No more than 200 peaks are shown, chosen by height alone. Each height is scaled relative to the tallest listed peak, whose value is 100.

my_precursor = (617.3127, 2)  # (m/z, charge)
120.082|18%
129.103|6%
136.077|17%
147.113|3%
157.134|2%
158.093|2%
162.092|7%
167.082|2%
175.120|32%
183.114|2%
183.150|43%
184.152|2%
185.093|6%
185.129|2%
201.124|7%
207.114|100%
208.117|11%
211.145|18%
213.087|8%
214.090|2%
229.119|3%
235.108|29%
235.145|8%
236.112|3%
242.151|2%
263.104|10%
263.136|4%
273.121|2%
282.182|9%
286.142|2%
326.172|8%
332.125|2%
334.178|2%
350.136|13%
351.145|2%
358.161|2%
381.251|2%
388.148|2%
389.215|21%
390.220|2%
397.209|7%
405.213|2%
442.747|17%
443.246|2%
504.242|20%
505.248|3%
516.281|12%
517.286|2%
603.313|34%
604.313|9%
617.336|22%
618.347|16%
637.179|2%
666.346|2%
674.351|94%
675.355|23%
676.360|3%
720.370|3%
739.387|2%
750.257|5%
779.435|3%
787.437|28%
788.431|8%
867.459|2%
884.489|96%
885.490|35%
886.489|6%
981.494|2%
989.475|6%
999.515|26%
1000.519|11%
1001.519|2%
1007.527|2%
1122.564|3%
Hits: {"SFDPIAVDVDR": "almost certain, 99%"}
Mods: none; Molecular formula: C54H84N14O19; Theoretical neutral mass: 1232.6037 Da; Precursor error: +5.8 ppm; Intensity explained: 83%; Bonds covered: 8 of 10; Protein: Protein disulfide isomerase-like 1-3 (PDIL1-3, Q8VX13); Residues: 522-532; Taxon: Arabidopsis thaliana; Precursor neutral mass: 1232.611 Da; Stretches of unproven order: S1-F2, V9-D10
Ion assignments:
  175.120 y1
  389.215 y3
  504.242 y4
  603.313 y5
  674.351 y6
  787.437 y7
  884.489 y8
  442.747 y8^2
  999.515 y9
  235.108 b2
  350.136 b3
  158.093 y1-NH3
  273.121 y2-NH3
  867.459 y8-NH3
  981.494 y9-H2O
  332.125 b3-H2O
  207.114 a2
  157.134 internal-IA-CO
  183.150 internal-PI-CO
  185.093 internal-DP-CO
  185.129 internal-IA
  211.145 internal-PI
  213.087 internal-DP
  263.104 internal-FD
  282.182 internal-PIA
  286.142 internal-AVD
  326.172 internal-DPI
  381.251 internal-PIAV
  397.209 internal-DPIA
  120.082 imm(F)
  184.152 internal-PI-CO isotope
  208.117 a2 isotope
  214.090 internal-DP isotope
  236.112 b2 isotope
  390.220 y3 isotope
  443.246 y8^2 isotope
  505.248 y4 isotope
  604.313 y5 isotope
  675.355 y6 isotope
  676.360 y6 2nd isotope
  885.490 y8 isotope
  886.489 y8 2nd isotope
  1000.519 y9 isotope
  1001.519 y9 2nd isotope

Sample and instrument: Sampled organism(s): Arabidopsis thaliana. Sample details: strain: Col-0; genotype: wild type; material: seedlings (cotyledons); treatment: lincomycin; time: 6 days after sowing; extract: soluble protein fraction. Enzyme: trypsin. Data acquired on Q Exactive.